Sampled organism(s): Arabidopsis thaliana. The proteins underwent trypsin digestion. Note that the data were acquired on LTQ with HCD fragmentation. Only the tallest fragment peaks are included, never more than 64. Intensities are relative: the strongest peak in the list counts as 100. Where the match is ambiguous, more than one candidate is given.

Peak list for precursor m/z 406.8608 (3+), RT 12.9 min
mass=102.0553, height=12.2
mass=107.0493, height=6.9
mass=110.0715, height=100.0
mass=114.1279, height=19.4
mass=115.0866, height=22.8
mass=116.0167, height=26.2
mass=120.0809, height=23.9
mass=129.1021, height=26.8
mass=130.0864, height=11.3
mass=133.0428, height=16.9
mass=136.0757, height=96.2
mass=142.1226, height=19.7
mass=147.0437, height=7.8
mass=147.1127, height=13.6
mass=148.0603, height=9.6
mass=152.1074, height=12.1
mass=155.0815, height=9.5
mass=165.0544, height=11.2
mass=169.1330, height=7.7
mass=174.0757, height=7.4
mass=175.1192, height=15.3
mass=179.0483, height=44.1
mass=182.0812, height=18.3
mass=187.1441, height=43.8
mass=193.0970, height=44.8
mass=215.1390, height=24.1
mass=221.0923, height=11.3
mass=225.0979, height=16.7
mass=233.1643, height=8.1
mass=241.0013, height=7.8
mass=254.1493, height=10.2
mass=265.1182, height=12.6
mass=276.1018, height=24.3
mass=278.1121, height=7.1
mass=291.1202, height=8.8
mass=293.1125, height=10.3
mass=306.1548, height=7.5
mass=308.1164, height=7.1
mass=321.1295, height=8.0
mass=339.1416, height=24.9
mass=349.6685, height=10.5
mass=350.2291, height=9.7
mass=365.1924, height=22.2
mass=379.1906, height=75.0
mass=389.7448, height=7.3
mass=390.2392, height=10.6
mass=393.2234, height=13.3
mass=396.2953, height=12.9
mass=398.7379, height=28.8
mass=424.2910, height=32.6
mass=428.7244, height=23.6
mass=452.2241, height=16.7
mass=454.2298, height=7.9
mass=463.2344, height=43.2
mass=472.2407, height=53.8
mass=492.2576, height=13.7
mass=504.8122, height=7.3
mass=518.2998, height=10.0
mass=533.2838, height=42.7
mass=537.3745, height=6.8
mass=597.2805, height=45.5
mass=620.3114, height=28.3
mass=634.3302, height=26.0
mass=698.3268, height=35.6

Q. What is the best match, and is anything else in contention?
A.
1. HSNIPAHVSPC[Carbamidomethyl] 0.99

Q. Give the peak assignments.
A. immonium H 110.0715, immonium C(cam) 133.0428, y1 179.0483, b2 225.0979, y2 276.1018, PAH internal 306.1548, b3-H2O 321.1295, b3 339.1416, b7²⁺ 379.1906, b8²⁺ 428.7244, b4 452.2241, b9-H2O²⁺ 463.2344, b9²⁺ 472.2407, PAHVS internal 492.2576, b6 620.3114

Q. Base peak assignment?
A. The identity of the m/z 110.0715 peak is immonium H: the immonium ion of histidine.

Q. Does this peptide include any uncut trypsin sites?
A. Count: 0.

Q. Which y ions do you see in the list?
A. y1 and y2.